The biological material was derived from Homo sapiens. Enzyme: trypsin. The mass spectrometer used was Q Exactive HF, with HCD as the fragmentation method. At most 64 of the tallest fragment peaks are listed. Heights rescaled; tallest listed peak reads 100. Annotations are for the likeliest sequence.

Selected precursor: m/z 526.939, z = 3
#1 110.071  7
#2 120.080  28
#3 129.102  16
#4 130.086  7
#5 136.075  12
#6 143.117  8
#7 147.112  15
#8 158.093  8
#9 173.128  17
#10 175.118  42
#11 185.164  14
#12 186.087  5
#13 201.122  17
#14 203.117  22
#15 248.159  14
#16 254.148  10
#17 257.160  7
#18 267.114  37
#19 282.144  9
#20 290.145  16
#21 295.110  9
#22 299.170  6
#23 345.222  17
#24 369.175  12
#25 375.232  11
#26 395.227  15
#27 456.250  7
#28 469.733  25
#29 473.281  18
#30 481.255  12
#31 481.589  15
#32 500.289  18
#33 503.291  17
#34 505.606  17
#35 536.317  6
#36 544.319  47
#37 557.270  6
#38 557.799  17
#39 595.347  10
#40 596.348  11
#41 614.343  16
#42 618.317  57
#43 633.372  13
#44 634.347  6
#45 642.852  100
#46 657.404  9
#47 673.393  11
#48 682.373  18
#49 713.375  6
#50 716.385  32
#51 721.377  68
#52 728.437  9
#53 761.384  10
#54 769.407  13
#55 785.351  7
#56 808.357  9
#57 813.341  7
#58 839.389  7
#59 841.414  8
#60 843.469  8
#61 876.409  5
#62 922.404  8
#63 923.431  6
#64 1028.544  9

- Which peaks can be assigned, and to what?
  m/z 175.118: y1 +R
m/z 345.222: y3 +AV
m/z 473.281: y4 +Q
m/z 544.319: y5 +A
m/z 657.404: y6 +I
m/z 728.437: y7 +A
m/z 843.469: y8 +D
m/z 500.289: y9++ +R
m/z 557.799: y10++ +D
m/z 614.343: y11++ +I
m/z 642.852: y12++ +G
m/z 716.385: y13++ +F
m/z 295.110: b2 +M[+15.9949]F
m/z 922.404: b8
m/z 158.093: y1-NH3
m/z 257.160: y2-NH3
m/z 456.250: y4-NH3
m/z 267.114: a2
m/z 505.606: p-CH4SO+++
m/z 299.170: QAV internal
m/z 120.080: imm F

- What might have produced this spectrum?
  M[+15.9949]FGIDRDAIAQAVR
Match confidence: high, 99%
Lower-ranked matches: n/a

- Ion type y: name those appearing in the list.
  y1, y3, y4, y5, y6, y7, y8, y9, y10, y11, y12 and y13.

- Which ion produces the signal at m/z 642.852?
  mz=642.852; ion=y12++; description=the last 12 residues (GIDRDAIAQAVR), charge 2+

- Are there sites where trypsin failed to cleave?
  The peptide has 1, after R6.

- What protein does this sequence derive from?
  Transketolase (TKT, P29401), residues 604 to 617.